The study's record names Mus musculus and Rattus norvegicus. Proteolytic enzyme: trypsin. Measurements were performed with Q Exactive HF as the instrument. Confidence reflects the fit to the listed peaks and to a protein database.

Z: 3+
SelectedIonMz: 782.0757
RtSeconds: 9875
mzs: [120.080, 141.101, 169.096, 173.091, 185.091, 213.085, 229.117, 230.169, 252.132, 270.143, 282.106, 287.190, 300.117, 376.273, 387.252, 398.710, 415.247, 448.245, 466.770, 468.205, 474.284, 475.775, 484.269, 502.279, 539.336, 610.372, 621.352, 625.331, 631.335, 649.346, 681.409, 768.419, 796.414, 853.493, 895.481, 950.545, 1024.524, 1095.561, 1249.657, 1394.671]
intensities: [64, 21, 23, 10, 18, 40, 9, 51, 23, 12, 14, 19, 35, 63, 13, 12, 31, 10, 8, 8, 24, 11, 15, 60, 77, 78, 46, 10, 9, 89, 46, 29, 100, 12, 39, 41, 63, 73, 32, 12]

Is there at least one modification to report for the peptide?
Yes; a TMT 6/10/11-plex tag on the N-terminus and a TMT 6/10/11-plex tag on K18.

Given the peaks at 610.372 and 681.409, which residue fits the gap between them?
The distance between the peaks is 71.037, which fits the residue mass of alanine (A), 71.037.

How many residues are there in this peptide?
It contains 18 residues.

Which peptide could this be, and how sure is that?
[+229.1629]-GQSFFVEAPDSPATAAYK[+229.1629]
How sure: 99%
Not ruled out: none close

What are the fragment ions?
796.414 b5+
649.346 b4+
610.372 y3+
539.336 y2+
1095.561 b8+
120.080 F immonium
1024.524 b7+
376.273 y1+
502.279 b3+
230.169 intact tag
621.352 a4+
681.409 y4+
950.545 y7+
213.085 internal-PD
895.481 b6+
300.117 internal-PDS
1249.657 y10+
415.247 b2+
768.419 a5+
474.284 a3+
252.132 internal-PAT-H2O
169.096 internal-AP
141.101 internal-AP-CO
287.190 b1+
185.091 internal-SP
484.269 b3-H2O+
282.106 internal-PDS-H2O
387.252 a2+
270.143 internal-PAT
853.493 y6+
1394.671 b11+
475.775 y7++
625.331 y10++
173.091 internal-AT
229.117 internal-VE
631.335 b4-H2O+
466.770 y7-H2O++
468.205 internal-PDSPA

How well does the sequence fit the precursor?
The error is -4.3 ppm relative to the theoretical m/z of 782.0790.

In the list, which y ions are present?
y1, y2, y3, y4, y6, y7 and y10.